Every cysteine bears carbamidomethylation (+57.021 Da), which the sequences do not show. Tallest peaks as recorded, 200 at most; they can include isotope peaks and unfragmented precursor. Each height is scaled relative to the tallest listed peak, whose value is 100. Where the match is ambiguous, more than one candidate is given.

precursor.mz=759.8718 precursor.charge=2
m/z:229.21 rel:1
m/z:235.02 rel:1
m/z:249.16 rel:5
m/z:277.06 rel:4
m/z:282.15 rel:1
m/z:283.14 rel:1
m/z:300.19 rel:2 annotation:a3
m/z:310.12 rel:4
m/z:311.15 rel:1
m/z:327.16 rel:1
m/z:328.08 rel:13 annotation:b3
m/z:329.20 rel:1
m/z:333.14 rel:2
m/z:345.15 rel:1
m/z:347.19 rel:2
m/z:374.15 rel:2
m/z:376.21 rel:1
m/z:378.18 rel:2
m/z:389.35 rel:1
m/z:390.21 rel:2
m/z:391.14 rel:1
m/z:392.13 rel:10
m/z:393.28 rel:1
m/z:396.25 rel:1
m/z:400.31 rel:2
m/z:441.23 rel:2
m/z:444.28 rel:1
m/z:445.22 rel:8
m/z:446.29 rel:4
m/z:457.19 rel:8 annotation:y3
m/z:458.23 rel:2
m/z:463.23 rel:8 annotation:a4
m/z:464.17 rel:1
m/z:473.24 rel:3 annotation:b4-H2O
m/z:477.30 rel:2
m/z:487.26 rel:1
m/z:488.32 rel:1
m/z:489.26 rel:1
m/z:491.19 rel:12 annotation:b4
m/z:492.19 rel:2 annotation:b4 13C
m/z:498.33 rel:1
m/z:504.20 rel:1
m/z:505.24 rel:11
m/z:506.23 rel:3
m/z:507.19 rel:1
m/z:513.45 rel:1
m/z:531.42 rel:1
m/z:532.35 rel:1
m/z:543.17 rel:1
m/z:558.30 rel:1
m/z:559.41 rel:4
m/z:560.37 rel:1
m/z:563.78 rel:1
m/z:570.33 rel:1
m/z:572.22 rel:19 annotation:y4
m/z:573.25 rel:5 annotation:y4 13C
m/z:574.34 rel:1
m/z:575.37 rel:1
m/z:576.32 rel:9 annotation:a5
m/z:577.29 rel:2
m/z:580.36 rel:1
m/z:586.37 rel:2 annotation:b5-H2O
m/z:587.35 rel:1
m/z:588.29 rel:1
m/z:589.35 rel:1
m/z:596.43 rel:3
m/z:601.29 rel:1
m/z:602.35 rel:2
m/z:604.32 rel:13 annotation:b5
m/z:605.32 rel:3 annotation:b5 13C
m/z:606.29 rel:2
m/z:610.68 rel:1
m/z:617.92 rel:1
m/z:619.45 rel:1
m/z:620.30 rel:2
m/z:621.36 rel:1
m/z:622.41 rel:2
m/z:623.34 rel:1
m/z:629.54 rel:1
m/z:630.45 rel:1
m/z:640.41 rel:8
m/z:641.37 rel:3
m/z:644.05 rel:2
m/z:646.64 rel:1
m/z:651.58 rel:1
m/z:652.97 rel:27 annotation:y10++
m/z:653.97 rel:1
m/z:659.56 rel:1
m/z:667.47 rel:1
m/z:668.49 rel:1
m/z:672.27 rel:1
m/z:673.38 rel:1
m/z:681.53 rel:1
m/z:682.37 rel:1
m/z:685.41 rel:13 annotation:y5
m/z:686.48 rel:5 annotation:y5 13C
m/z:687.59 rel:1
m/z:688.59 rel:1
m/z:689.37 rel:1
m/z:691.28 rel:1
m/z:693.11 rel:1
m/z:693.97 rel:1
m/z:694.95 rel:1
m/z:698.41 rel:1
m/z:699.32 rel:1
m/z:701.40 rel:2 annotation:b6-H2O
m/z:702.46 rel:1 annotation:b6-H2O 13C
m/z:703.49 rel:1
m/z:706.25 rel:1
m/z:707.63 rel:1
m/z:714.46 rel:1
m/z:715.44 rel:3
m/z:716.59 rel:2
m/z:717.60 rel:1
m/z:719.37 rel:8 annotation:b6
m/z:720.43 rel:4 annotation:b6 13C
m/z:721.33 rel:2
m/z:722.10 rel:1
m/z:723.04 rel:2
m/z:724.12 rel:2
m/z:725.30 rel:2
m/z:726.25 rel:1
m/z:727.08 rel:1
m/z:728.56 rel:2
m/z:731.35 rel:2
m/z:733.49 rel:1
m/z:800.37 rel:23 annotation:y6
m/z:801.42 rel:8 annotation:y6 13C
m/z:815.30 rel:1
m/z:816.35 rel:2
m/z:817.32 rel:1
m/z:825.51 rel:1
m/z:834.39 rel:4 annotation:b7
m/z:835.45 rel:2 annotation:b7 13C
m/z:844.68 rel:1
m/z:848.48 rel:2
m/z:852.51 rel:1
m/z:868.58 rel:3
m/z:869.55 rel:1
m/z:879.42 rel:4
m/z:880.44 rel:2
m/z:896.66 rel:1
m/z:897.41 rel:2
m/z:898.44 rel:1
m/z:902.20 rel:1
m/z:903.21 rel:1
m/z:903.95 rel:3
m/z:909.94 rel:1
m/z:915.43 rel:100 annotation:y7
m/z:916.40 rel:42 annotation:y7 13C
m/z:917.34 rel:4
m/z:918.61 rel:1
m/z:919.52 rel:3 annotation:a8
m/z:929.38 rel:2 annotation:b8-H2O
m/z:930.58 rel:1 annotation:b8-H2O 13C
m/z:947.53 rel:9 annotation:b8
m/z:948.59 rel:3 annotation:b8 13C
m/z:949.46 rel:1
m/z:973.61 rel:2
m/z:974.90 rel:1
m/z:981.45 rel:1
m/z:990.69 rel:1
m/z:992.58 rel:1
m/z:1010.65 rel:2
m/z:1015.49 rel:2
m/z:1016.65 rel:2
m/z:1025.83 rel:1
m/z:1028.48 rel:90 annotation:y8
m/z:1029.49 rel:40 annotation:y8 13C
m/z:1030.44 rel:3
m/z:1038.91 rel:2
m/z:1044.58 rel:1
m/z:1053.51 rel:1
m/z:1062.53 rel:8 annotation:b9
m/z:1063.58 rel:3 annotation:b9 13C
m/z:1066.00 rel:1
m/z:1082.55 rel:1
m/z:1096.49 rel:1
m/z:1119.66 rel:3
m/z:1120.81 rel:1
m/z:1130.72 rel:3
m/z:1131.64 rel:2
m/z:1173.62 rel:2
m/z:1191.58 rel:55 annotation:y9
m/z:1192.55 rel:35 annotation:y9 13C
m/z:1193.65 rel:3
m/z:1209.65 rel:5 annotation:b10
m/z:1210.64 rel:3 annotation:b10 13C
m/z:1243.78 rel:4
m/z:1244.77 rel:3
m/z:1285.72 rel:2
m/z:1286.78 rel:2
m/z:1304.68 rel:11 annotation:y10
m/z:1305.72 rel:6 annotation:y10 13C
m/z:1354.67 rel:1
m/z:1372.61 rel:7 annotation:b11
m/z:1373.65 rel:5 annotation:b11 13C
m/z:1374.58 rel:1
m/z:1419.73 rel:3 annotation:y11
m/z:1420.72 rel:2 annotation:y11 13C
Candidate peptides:
* VDIYLDDLDFYK (99%)
PTMs: none; Precursor mass error: +0.0 ppm; Cleavages seen: 11 of 11; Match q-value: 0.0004; Protein match: DUF1410 domain-containing protein (mhp446, Q600K9); Position in protein: 1085-1096; Species: Mesomycoplasma hyopneumoniae; Observed mass: 1517.729 Da

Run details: Organisms in this study: Mesomycoplasma hyopneumoniae 232 and Mycoplasma feriruminatoris. Recorded for this sample: strain: 232; material: cells; medium: Hayflick medium without glucose with 0.5% sodium pyruvate; time: 48 h growth. The sample was digested using trypsin. Fragment spectra were generated by CID and measured on LTQ Orbitrap Velos. MS2 resolution: low (0.5 m/z tolerance).